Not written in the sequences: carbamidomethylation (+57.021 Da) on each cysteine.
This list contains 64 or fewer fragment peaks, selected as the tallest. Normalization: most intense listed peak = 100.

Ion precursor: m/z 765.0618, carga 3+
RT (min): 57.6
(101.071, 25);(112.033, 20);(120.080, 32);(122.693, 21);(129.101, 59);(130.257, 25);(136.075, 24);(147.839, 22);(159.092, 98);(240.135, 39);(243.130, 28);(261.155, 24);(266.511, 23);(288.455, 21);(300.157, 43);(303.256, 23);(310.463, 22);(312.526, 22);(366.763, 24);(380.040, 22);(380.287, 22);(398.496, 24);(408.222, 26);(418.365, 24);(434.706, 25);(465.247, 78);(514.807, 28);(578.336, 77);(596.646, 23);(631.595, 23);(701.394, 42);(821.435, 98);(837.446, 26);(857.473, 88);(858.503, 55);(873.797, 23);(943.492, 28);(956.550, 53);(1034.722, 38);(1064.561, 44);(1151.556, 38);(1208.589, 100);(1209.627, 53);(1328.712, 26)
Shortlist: {"EKLTAASVGVQGSGWGWLGFNK picked at isotope +1": "85%", "something else": "15%"}
Mods: none
Elemental formula: C105H158N28O30
Share of listed intensity explained: 52%
From protein: Superoxide dismutase [Mn], mitochondrial (SOD2, P04179)
Residues: 133-154
Order not shown by the fragments: E1-S7, V8-G9, S13-W15, G16-W17, N21-K22
Peak assignments: {"y(2)": 261.155, "y(3)": 408.222, "y(4)": 465.247, "y(5)": 578.336, "y(7)": 821.435, "y(10)": 1151.556, "y(11)": 1208.589, "b(7)": 701.394, "b(9)": 857.473, "b(10)": 956.550, "y(1)-H2O": 129.101, "b(2)-H2O": 240.135, "imm Q": 101.071, "imm F": 120.080, "imm W": 159.092}

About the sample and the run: Source organism: Homo sapiens. Proteolysis was carried out with trypsin. The technique used to fragment the peptides was HCD.